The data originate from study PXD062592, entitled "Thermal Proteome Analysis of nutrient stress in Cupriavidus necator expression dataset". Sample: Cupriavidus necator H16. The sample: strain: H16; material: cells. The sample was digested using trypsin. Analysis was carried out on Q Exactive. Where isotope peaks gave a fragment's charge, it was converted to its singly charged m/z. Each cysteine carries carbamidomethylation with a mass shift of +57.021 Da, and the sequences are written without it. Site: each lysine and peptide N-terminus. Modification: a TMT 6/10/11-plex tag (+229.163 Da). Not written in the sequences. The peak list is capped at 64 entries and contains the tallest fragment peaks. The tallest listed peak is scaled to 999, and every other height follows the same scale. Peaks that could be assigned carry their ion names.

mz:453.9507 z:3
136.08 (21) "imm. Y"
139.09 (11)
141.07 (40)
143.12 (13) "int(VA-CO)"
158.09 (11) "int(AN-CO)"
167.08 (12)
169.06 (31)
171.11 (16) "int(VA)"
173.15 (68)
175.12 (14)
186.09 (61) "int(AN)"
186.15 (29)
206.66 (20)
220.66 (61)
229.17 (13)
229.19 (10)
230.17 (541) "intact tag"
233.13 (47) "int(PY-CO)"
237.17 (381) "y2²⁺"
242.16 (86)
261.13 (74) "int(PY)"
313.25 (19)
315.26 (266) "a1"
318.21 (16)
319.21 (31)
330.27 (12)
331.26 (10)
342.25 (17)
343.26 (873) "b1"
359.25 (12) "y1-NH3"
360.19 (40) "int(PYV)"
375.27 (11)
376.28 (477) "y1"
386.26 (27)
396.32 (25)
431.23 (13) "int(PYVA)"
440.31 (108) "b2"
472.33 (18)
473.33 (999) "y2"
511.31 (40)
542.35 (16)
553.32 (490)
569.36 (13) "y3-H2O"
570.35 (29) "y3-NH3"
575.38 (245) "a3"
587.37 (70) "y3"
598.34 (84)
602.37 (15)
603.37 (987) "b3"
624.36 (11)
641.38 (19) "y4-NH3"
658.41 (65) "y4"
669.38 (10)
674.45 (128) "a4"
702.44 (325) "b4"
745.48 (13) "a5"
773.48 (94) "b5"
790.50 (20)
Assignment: IPYVANPK
Reliability: secure, 99%
Also possible: none found
Modified residues: only the fixed ones
Elemental formula: C59[13C]8H108N12[15N]2O15
Theoretical neutral mass: 1358.8328 Da
Precursor mass error: -1.8 ppm
Backbone bonds with an ion: 7 of 7
Source protein: Glutamine synthetase (glnA1, Q0K990)
Protein's organism: Cupriavidus necator
Stretches of unproven order: none